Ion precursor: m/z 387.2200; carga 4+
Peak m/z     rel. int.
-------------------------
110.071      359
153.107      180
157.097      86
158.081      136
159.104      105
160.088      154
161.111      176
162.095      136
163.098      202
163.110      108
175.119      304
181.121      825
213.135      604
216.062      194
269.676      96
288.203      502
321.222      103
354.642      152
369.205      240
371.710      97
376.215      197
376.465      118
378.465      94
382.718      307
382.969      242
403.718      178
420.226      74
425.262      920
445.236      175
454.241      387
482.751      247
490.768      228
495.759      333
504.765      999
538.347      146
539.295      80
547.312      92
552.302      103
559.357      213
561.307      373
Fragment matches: y1 175.119, y2 288.203, y3 425.262, y3(2+) 213.135, y4 538.347, y4(2+) 269.676, b4(2+) 403.718, b5(2+) 454.241, b6(2+) 504.765, b7(2+) 561.307, b8(3+) 420.226, y8-H2O(2+) 490.768, b5-H2O(2+) 445.236, b6-H2O(2+) 495.759, b7-H2O(2+) 552.302, p-H2O(4+) 382.718, p-NH3(4+) 382.969, Imm-H 110.071
Candidates:
* (+304.21)-SREETTLHIR | confident
Elemental formula: C58[13C]7H112N21[15N]O21
Matched intensity: 62%
Cleavages seen: 6 of 9
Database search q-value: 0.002
Source protein: IBB domain-containing protein (PTTT1_LOCUS14938, A0A8J9X575)
Residues: 17-26
Organism: Phaeodactylum tricornutum
Measured neutral mass: 1544.851 Da
Residues whose order the peaks leave open: S1-E4

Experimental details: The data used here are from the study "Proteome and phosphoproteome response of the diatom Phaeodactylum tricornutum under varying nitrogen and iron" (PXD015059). Taxonomy: Phaeodactylum tricornutum. Sample conditions: material: cells. The proteins had been digested by trypsin. Instrument used: LTQ Orbitrap Velos.